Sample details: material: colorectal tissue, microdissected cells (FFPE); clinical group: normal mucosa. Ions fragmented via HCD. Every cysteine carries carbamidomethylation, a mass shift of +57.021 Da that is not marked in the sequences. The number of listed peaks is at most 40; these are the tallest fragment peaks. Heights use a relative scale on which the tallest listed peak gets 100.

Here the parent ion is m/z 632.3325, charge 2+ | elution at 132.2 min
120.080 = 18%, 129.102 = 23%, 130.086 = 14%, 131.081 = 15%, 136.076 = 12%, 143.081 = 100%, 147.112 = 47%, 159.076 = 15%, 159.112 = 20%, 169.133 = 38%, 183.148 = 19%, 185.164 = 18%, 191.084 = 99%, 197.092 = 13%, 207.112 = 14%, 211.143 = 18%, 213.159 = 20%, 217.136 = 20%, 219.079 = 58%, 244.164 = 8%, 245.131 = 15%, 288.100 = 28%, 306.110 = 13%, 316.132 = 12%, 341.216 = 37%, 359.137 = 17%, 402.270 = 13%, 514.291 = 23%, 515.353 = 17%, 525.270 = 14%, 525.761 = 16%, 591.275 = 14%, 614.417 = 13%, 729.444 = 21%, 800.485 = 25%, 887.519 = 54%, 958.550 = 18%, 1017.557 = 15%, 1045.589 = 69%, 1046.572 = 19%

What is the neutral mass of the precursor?
Take the m/z, subtract 1.00728, multiply what remains by 2, and you get 1262.650 Da.

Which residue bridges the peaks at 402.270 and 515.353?
The match is leucine or isoleucine (L/I): gap 113.083, residue mass 113.084.

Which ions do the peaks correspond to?
m/z 147.112: y1+ +K
m/z 402.270: y4+ +ALA
m/z 515.353: y5+ +L
m/z 614.417: y6+ +V
m/z 729.444: y7+ +D
m/z 800.485: y8+ +A
m/z 887.519: y9+ +S
m/z 958.550: y10+ +A
m/z 1045.589: y11+ +S
m/z 219.079: b2+ +SM
m/z 306.110: b3+ +S
m/z 129.102: y1-H2O+
m/z 130.086: y1-NH3+
m/z 514.291: y11-H2O++
m/z 288.100: b3-H2O+
m/z 359.137: b4-H2O+
m/z 191.084: a2+
m/z 131.081: int(SA-CO)
m/z 159.076: int(SA)
m/z 185.164: int(VL-CO)
m/z 213.159: int(VL)

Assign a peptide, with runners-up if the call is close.
SMSASADVLALAK (confidence 0.99)

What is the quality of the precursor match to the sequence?
Calculation gives m/z 632.3343, hence an error of -2.8 ppm.

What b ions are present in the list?
b2 and b3.

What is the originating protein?
Putative cytochrome b-c1 complex subunit Rieske-like protein 1 (UQCRFS1P1, P0C7P4), residues 148 to 160; it is shared, with other genes numbering 1.